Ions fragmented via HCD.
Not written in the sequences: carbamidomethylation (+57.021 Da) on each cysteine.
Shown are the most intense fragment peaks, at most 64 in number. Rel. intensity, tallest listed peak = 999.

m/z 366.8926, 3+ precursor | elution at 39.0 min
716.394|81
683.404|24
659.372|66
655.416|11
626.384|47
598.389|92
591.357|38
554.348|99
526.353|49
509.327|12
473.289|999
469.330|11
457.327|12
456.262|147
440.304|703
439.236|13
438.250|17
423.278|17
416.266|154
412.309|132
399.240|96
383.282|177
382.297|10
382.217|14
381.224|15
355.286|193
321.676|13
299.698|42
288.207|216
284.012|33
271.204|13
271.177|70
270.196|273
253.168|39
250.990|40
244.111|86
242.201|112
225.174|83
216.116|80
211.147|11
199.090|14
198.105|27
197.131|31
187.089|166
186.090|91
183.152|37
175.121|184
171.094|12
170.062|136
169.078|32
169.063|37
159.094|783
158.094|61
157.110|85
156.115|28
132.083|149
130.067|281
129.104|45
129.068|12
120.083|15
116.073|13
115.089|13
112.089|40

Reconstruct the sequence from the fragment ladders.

The precursor m/z of 366.8926 at charge 3+ translates to a neutral mass of 1097.656 Da.

From the C-terminus, the y series, with water plus one proton (19.018) as its origin:
y1 175.121: +156.103 = R
y2 288.207: +113.086 = L/I
y3 416.266: +128.059 = Q
y4 473.289: +57.023 = G
y5 659.372: +186.083 = W
y6 716.394: +57.022 = G
Remaining mass between the last y ion and MH+: 382.27 = residues left unassigned

b ions read from the N-terminal end; the starting point is a proton (1.007):
b2 270.196: +269.189 = possibly L/I + R
b3 383.282: +113.086 = L/I
b4 440.304: +57.022 = G
b5 626.384: +186.080 = W
b6 683.404: +57.020 = G
(MH+ - H2O) less the final b ion: 397.25 = residues left unassigned

Combined: (269.189 Da)LGWGQLR. These steps give only the mass of each gap. Mass does not tell L from I, so L stands for either.

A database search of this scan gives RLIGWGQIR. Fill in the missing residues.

269.189 Da is RL, whose residues add up to 269.185.
The peptide's calculated mass is 1097.646 Da.

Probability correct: 0.99
Annotation: 473.289 (y4), 159.094 (imm(W)), 440.304 (b4), 270.196 (b2), 288.207 (y2), 355.286 (a3), 175.121 (y1), 383.282 (b3), 416.266 (y3), 456.262 (y4-NH3), 412.309 (a4), 242.201 (a2), 399.240 (y3-NH3), 598.389 (a5), 186.090 (int(GQ)), 244.111 (int(GW)), 157.110 (y1-H2O), 716.394 (y6), 216.116 (int(GW-CO)), 271.177 (y2-NH3), 659.372 (y5), 158.094 (y1-NH3), 626.384 (b5), 112.089 (imm(R-NH3)), 253.168 (b2-NH3), 683.404 (b6), 423.278 (b4-NH3), 321.676 (y5-NH3++), 655.416 (a6)